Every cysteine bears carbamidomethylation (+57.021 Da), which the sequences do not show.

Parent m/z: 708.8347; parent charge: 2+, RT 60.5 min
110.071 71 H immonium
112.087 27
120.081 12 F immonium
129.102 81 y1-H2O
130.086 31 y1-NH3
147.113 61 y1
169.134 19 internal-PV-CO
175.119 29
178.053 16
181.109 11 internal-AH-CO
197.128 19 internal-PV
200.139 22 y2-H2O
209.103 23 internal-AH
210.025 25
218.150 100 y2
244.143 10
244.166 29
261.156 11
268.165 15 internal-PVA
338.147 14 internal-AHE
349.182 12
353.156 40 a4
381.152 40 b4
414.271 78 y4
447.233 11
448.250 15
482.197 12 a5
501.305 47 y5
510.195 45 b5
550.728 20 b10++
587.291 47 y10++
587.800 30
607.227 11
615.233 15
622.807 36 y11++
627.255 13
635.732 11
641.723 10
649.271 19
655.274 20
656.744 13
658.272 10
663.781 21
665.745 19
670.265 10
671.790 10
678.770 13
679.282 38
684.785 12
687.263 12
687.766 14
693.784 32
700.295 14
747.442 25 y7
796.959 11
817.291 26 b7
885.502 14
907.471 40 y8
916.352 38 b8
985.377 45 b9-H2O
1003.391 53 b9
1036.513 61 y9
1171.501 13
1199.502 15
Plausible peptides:
#1 GDAHECFVSPVAK (0.99)
PTMs: only the fixed ones; Chemical formula: C61H93N17O20S; Matched intensity: 66%; Cleavages seen: 11 of 12; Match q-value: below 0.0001; Protein match: Monofunctional C1-tetrahydrofolate synthase, mitochondrial (MTHFD1L, Q6UB35); Residues: 193-205; Taxon: Homo sapiens; Stretches of unproven order: G1-D2

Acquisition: The study covers Homo sapiens and Mus musculus. enzyme=trypsin. Run on Q Exactive.